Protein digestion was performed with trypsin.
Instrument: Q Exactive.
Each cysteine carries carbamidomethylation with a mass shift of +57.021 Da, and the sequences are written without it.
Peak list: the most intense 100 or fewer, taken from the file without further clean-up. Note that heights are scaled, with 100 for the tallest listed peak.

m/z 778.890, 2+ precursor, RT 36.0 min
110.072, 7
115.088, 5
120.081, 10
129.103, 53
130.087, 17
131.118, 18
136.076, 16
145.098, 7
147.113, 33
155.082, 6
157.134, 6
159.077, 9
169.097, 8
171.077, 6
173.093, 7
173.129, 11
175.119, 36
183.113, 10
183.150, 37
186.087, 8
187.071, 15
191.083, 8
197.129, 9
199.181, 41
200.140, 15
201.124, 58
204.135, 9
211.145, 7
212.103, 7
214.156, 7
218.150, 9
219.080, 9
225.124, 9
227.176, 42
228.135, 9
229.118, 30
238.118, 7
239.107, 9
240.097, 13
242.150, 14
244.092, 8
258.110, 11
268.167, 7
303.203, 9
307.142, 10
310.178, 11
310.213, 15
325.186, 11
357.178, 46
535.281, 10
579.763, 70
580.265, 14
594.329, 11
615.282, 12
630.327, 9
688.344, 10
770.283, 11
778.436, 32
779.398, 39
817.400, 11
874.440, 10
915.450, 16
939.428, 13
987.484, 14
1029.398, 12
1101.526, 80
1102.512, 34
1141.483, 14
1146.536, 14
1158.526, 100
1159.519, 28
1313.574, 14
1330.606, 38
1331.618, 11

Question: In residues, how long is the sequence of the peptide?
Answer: 14 amino acid residues.

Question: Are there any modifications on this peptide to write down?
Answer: Negative.

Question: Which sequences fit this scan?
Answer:
#1 VEQVGEGTYGQVYK	strong, 90%

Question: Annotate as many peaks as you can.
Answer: 129.103 = y1-H2O+; 130.087 = y1-NH3+; 136.076 = immonium Y; 147.113 = y1+; 201.124 = a2+; 229.118 = b2+; 244.092 = internal-GEG; 310.178 = y2+; 357.178 = b3+; 594.329 = y5+; 915.450 = y8+; 1101.526 = y10+

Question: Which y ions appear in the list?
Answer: y1, y2, y5, y8 and y10.

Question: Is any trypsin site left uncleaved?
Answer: Missed sites: 0.

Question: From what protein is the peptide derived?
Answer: Protein kinase domain-containing protein (PANT1444_LOCUS21878, A0A7S0I699), residues 44 to 57.